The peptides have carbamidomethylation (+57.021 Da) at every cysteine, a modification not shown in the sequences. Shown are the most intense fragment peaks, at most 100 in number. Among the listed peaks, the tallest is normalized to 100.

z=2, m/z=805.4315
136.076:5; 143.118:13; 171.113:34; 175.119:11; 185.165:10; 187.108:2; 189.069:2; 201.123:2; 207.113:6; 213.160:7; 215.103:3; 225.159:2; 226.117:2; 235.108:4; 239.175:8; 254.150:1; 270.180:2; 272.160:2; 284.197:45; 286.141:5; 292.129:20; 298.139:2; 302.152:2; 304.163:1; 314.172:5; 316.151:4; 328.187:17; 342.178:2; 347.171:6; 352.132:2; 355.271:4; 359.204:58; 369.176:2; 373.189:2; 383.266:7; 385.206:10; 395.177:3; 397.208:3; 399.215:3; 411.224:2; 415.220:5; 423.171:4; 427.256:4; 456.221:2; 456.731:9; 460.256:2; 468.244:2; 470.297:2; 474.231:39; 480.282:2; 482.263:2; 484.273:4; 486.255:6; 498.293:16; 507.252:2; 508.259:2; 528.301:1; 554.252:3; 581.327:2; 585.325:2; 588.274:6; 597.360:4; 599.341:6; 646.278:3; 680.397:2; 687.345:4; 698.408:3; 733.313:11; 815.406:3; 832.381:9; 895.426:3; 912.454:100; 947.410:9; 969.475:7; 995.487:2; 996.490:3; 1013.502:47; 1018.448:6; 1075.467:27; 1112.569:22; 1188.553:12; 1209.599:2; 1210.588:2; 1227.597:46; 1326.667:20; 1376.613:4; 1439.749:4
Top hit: AVIVDVTPQVNDPSR (confidence 99%)
PTMs: none | Precursor error: +0.8 ppm | Matched intensity: 72% | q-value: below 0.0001 | Source protein: Hydrolase (FRAAL3995, Q0RIN1) | Position in protein: 152-166 | Taxon: Frankia alni | Measured neutral mass: 1608.848 Da | Residues the ladder does not order: A1-V2, P13-S14
Marked peaks: 912.454 -> y8, 359.204 -> y3, 1013.502 -> y9, 1227.597 -> y11, 284.197 -> b3, 474.231 -> y4, 171.113 -> b2, 1112.569 -> y10, 1326.667 -> y12, 328.187 -> internal IVD, 498.293 -> b5, 143.118 -> a2, 175.119 -> y1, 185.165 -> internal VI-CO, 456.731 -> y8^2, 213.160 -> internal VI, 383.266 -> b4, 588.274 -> y5, 415.220 -> internal VDVT, 314.172 -> internal VDV, 316.151 -> internal DVT, 687.345 -> y6, 597.360 -> b6, 427.256 -> internal VIVD, 355.271 -> a4, 1439.749 -> y13, 215.103 -> internal VD, 895.426 -> y8-NH3, 698.408 -> b7, 815.406 -> y7, 995.487 -> y9-H2O, 201.123 -> internal VT, 342.178 -> y3-NH3, 456.221 -> y4-H2O, 187.108 -> internal VD-CO, 226.117 -> internal PQ, 470.297 -> a5, 298.139 -> internal DVT-H2O, 680.397 -> b7-H2O, 480.282 -> b5-H2O, 507.252 -> y9^2
Likely co-fragmented peptide: AYGMLGADVSGDPSDR (2+), giving 235.108 -> b2, 292.129 -> b3, 423.171 -> b4, 646.278 -> y6, 733.313 -> y7, 832.381 -> y8, 947.410 -> y9, 1018.448 -> y10, 1075.467 -> y11, 1188.553 -> y12, 1376.613 -> y14

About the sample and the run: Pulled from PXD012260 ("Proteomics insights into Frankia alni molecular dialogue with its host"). In terms of species, the sample is from Frankia alni ACN14a. Recorded for this sample: strain: ACN14a. enzyme=trypsin. The peptides were measured on Q Exactive.